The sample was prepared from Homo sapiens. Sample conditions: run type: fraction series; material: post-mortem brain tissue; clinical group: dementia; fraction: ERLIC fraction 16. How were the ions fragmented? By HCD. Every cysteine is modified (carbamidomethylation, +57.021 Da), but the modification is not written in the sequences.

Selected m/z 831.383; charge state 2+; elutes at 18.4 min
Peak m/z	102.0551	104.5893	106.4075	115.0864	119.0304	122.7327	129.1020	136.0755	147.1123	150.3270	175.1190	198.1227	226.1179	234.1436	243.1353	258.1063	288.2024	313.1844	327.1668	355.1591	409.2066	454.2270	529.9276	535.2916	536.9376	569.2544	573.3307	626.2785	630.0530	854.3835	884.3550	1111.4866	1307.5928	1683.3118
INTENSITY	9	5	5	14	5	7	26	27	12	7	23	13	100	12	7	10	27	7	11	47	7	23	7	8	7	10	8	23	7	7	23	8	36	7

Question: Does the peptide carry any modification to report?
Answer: No.

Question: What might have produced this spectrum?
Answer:
#1 PQEPVNIEEGDGYSK (prob. 0.99)

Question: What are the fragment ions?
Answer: immonium E 102.0551; y1-H2O 129.1020; immonium Y 136.0755; y1 147.1123; a2 198.1227; b2 226.1179; y2 234.1436; int. IE 243.1353; int. QE 258.1063; a3 327.1668; b3 355.1591; y4 454.2270; y5 569.2544; y6 626.2785; y8 884.3550; y10 1111.4866

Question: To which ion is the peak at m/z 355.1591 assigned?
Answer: The ion b3 gives the peak at m/z 355.1591; it corresponds to the first 3 residues (PQE), charge 1+.

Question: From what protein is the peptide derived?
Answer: Ankyrin-2 (ANK2, Q01484), residues 3924 to 3938.

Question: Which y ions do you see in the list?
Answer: y1, y2, y4, y5, y6, y8 and y10.

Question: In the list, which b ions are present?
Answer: b2 and b3.